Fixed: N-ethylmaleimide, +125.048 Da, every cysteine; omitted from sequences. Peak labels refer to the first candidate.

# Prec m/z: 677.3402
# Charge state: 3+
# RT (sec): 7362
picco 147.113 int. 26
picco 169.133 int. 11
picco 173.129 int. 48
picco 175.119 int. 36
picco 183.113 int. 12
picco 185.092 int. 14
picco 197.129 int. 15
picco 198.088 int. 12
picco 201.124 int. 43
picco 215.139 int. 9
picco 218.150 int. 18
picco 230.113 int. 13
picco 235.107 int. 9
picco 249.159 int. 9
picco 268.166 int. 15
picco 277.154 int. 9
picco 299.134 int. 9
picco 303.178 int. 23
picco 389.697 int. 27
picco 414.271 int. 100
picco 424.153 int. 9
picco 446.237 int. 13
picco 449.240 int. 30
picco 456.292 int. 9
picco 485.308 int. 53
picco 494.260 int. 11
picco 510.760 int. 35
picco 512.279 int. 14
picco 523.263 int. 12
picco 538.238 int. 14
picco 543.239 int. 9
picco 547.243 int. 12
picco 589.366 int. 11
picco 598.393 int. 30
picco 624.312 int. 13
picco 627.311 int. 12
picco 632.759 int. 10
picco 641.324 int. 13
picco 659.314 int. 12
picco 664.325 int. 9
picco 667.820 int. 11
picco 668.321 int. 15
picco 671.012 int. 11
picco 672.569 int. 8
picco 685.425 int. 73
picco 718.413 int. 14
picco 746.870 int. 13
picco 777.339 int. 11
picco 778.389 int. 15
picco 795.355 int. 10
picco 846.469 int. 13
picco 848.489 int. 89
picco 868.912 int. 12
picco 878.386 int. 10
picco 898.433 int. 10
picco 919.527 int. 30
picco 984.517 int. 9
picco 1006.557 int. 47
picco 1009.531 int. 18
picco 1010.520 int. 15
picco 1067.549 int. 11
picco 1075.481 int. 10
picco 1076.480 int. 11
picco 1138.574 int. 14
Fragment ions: 414.271: y4, 848.489: y8, 685.425: y7, 485.308: y5, 173.129: a2, 1006.557: y10, 201.124: b2, 919.527: y9, 598.393: y6, 147.113: y1, 218.150: y2, 197.129: PV internal, 268.166: APV internal, 230.113: TQ internal, 183.113: b2-H2O, 169.133: PV-CO internal, 777.339: b8-H2O, 795.355: b8, 878.386: b9-H2O, 235.107: YA internal, 543.239: b6-H2O
Proposed sequence: VTSDGTYATQSAYSLAPVAK
Estimated probability: 0.99
Elemental formula: C89H140N22O32
Share of listed intensity explained: 53%
Cleavages seen: 11 of 19
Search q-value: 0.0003
From protein: Coatomer subunit beta (betaCOP, P45437)
Organism: Drosophila melanogaster
Precursor neutral mass: 2028.999 Da

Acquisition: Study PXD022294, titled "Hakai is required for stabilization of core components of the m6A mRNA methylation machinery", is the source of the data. The biological material was derived from Drosophila melanogaster. Sample conditions: strain: S2R+; material: cells; genotype: control knockdown (lacZ dsRNA). The protease used was trypsin. Fragmentation was carried out by HCD, with Q Exactive Plus as the instrument.